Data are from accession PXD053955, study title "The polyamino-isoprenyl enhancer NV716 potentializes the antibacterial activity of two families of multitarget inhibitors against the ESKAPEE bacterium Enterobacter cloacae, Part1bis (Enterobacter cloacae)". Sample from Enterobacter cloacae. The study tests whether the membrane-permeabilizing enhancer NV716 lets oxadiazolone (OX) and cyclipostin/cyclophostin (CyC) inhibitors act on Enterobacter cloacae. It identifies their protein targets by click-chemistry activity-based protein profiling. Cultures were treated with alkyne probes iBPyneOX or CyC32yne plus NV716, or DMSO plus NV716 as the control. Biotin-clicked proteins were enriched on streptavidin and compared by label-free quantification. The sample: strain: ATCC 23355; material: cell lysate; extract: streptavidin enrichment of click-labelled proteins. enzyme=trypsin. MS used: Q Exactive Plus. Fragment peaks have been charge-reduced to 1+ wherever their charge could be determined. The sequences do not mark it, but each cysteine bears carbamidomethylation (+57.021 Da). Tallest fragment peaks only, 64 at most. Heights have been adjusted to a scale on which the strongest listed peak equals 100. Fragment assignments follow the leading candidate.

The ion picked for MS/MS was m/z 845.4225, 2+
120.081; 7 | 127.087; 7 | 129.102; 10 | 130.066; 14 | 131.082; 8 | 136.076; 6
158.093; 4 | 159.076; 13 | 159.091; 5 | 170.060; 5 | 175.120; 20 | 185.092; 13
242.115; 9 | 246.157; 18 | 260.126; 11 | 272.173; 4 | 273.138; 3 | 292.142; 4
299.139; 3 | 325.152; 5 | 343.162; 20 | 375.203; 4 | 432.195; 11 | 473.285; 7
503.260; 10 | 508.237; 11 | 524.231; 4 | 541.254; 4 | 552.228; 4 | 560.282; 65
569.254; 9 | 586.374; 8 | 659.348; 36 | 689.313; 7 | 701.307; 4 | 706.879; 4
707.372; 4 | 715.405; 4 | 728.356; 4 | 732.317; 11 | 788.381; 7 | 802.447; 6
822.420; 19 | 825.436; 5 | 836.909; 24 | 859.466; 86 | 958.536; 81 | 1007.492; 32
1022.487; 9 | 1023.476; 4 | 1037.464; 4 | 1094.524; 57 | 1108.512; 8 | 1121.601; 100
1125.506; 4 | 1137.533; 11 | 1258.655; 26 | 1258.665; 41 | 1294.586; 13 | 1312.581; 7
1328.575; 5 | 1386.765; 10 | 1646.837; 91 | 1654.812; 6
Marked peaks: y10 1121.601, y8 859.466, y9 958.536, y11 1258.655, p-17^2+ 836.909, y1 175.120, b5 732.317, b3 432.195, y12 1386.765, b4 569.254, y5 586.374, y4 473.285, y7 802.447, imm. Y 136.076, a4 541.254, y1-17 158.093, b4-17 552.228
Possible peptides:
1) (+43.01)-MEKHYVGSEIGQLR - about even
2) MEK(+43.01)HYVGSEIGQLR - less likely
Positional isomers that this scan does not fully resolve.
Measured neutral mass: 1688.830 Da